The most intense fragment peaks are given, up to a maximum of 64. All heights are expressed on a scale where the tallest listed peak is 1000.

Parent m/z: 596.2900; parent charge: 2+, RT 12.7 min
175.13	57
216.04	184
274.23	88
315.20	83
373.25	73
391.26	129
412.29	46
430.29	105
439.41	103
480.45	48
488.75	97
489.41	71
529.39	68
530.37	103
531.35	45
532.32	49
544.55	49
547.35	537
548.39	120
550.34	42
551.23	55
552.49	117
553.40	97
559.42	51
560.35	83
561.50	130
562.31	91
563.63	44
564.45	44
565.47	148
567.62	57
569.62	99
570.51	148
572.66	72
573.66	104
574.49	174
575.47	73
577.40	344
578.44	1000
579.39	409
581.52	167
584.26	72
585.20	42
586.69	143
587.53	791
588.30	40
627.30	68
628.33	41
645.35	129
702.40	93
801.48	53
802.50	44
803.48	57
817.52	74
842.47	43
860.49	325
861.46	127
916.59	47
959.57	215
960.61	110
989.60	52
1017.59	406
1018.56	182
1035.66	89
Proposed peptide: SQVGTGDRSER
Probability correct: 99%
Not ruled out: -
Mods: none
Molecular formula: C45H78N18O20
Mass error: +1.2 ppm
Bonds covered: 5 of 10
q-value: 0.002
Source protein: Peptide chain release factor 1 (prfA, Q180Y2)
Protein positions: 294-304
Species: Clostridioides difficile
Observed mass: 1190.565 Da
Residues whose order the peaks leave open: S1-Q2, G4-D7, S9-E10
Fragment ions:
587.53,parent-H2O++
547.35,y4+
1017.59,b10+
860.49,y8-NH3+ or a9+
959.57,y9-NH3+
216.04,b2+
1018.56,b10+ isotope
391.26,y3+
645.35,b7+
548.39,y4+ isotope
960.61,y9-NH3+ isotope
430.29,y8-H2O++
530.37,b6+ or y4-NH3+
439.41,y8++
488.75,y9++
702.40,y6-NH3+
315.20,b3+
373.25,y3-H2O+
627.30,b7-H2O+
529.39,y4-H2O+
175.13,y1+
803.48,y7-NH3+
801.48,b8+
989.60,a10+

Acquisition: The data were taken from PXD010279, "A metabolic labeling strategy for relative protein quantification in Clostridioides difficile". The origin of the sample is Clostridioides difficile 630. Sample details: strain: 630Δerm; material: cells; extract: cytosolic protein fraction; medium: brain heart infusion (BHI) complex medium; time: late exponential phase; internal standard: 15N-labelled cells grown on 15N-CDCM. The proteins were cleaved with trypsin. The instrument in this experiment was LTQ Orbitrap Velos; ions were fragmented by CID. MS2 resolution: low (0.5 m/z tolerance).